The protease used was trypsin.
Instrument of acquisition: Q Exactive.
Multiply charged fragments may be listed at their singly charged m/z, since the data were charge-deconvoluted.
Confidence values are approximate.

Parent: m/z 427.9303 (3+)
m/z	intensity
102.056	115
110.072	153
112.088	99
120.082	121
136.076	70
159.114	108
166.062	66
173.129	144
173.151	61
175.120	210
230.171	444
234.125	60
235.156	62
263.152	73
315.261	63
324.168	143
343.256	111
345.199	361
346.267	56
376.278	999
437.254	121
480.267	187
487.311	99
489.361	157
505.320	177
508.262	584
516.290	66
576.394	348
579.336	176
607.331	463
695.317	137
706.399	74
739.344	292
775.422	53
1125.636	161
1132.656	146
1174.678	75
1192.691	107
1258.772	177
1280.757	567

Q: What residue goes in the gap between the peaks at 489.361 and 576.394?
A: Observed difference: 87.033. Matching residue: serine (S). Residue mass: 87.032.

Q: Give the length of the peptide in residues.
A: Residue count: 7.

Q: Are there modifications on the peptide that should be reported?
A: Yes. To report: a TMT 6/10/11-plex tag on the N-terminus and a TMT 6/10/11-plex tag on K7.

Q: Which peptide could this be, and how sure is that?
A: [TMT6plex]-DYVVSIK[TMT6plex] [0.99]

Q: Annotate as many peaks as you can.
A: 376.278 [y1] | 508.262 [b2] | 607.331 [b3] | 230.171 [cleaved tag] | 345.199 [b1] | 576.394 [y3] | 480.267 [a2] | 579.336 [a3] | 489.361 [y2] | 706.399 [b4] | 136.076 [immonium Y] | 775.422 [b5-H2O]